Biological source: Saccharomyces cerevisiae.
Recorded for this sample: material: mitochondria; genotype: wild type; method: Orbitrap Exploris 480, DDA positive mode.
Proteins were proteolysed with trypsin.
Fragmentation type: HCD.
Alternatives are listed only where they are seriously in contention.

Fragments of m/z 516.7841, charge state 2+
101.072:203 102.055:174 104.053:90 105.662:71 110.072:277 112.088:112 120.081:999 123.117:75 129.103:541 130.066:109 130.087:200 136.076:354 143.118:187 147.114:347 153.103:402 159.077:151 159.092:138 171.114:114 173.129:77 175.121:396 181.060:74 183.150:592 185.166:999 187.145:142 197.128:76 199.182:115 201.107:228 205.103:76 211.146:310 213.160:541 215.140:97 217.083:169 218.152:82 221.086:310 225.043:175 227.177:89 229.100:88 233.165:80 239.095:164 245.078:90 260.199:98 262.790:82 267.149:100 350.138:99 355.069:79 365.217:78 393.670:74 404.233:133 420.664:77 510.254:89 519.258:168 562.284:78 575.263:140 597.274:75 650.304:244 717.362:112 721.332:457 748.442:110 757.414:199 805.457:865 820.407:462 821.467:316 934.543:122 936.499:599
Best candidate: VLVAMDWAK, 99%
PTMs: none
Elemental formula: C48H77N11O12S
Theoretical neutral mass: 1031.5474 Da
Intensity explained: 31%
Bonds covered: 7 of 8
Organism: Saccharomyces cerevisiae
Precursor neutral mass: 1031.554 Da
Residues the ladder does not order: V1-L2
What each peak is: 104.053 = immonium M | 129.103 = y1-H2O | 130.087 = y1-NH3 | 147.114 = y1 | 159.092 = immonium W | 185.166 = a2 | 213.160 = b2 | 218.152 = y2 | 404.233 = y3 | 519.258 = y4 | 650.304 = y5 | 721.332 = y6 | 820.407 = y7